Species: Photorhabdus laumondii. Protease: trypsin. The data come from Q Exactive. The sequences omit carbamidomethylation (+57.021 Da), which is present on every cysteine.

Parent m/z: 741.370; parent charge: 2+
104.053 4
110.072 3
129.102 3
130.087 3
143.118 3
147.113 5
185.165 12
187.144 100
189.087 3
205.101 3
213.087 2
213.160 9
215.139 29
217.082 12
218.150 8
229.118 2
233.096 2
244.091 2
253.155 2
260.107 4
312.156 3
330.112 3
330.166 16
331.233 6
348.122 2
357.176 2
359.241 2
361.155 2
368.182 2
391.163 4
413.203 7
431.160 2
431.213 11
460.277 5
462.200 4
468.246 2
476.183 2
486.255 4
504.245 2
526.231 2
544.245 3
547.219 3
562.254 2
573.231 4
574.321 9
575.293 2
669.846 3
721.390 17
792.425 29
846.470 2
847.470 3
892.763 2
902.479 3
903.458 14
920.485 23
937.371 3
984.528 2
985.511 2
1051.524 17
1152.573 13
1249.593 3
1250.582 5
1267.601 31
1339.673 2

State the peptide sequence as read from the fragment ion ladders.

The precursor ion at m/z 741.370 carries charge 2+, so its neutral mass is 1480.725 Da.

Reading the y ions from the C-terminus, with water plus a proton (19.018) as the start:
y1 147.113: +128.095 = K
y2 218.150: +71.037 = A
y3 331.233: +113.083 = L/I
y4 460.277: +129.044 = E
y5 574.321: +114.044 = N
y6 721.390: +147.069 = F
y7 792.425: +71.035 = A
y8 920.485: +128.060 = Q
y9 1051.524: +131.039 = M
y10 1152.573: +101.049 = T
y11 1267.601: +115.028 = D
Delta (MH+ - last y): 214.13 = perhaps L/I + T (order unknown)

In the b series, reading runs from the N-terminus and begins at a proton (1.007):
b2 215.139: +214.132 = perhaps L/I + T (order unknown)
b3 330.166: +115.027 = D
b4 431.213: +101.047 = T
b5 562.254: +131.041 = M

What the steps support is <214.132>DTMQAFNELAK; they leave the rest open. Mass does not tell L from I, so L stands for either.

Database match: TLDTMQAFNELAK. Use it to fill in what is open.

Gap 214.132 -> TL (214.132)
Calculated mass 1480.723 Da; observed 1480.725 Da.

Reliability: high, 99%
Explained peaks: 104.053: immonium M | 129.102: y1-H2O | 130.087: y1-NH3 | 147.113: y1 | 187.144: a2 | 189.087: internal-DT-CO | 205.101: internal-TM-CO | 215.139: b2 | 217.082: internal-DT | 218.150: y2 | 229.118: internal-LD | 233.096: internal-TM | 244.091: internal-NE | 260.107: internal-MQ | 312.156: b3-H2O | 330.112: internal-DTM-H2O | 330.166: b3 | 331.233: y3 | 348.122: internal-DTM | 357.176: internal-NEL | 361.155: internal-TMQ | 391.163: internal-FNE | 413.203: b4-H2O | 431.213: b4 | 460.277: y4 | 462.200: internal-AFNE | 476.183: internal-DTMQ | 504.245: internal-FNEL | 544.245: b5-H2O | 562.254: b5 | 574.321: y5 | 721.390: y6 | 792.425: y7 | 902.479: y8-H2O | 903.458: y8-NH3 | 920.485: y8 | 1051.524: y9 | 1152.573: y10 | 1249.593: y11-H2O | 1250.582: y11-NH3 | 1267.601: y11